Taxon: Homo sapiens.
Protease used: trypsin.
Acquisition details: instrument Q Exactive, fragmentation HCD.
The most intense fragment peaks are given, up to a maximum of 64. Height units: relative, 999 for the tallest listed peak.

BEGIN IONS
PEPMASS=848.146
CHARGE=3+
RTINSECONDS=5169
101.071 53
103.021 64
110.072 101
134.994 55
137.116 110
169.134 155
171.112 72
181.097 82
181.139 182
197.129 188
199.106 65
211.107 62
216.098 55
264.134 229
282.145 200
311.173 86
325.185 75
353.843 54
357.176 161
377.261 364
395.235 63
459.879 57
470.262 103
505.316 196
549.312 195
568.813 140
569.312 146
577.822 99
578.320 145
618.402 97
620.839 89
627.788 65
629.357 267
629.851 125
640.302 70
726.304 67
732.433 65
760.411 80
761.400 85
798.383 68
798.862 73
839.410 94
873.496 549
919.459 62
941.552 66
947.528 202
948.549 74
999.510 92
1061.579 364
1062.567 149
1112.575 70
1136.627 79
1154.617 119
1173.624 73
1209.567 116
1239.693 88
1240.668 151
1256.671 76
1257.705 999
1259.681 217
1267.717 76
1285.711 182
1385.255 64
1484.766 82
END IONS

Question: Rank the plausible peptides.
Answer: LAIHNPNLPTTLPVNSQNIQPVR(+6) - 0.99

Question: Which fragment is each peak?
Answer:
101.071 immonium Q
110.072 immonium H
169.134 int(PV-CO)
171.112 int(PT-CO)
181.097 int(PT-H2O)
181.139 y1+
197.129 int(PV)
199.106 int(PT)
216.098 int(SQ)
311.173 int(PVN)
325.185 int(PNL)
377.261 y3+
505.316 y4+
549.312 b5+
577.822 b11-H2O++
578.320 b11-NH3++
618.402 y5+
620.839 y11-NH3++
629.357 y11++
640.302 int(PVNSQN)
732.433 y6+
760.411 b7+
873.496 b8+
947.528 y8+
1061.579 y9+
1154.617 b11-H2O+
1239.693 y11-H2O+
1240.668 y11-NH3+
1257.705 y11+
1267.717 b12-H2O+
1285.711 b12+

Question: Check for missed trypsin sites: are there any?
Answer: Zero missed sites.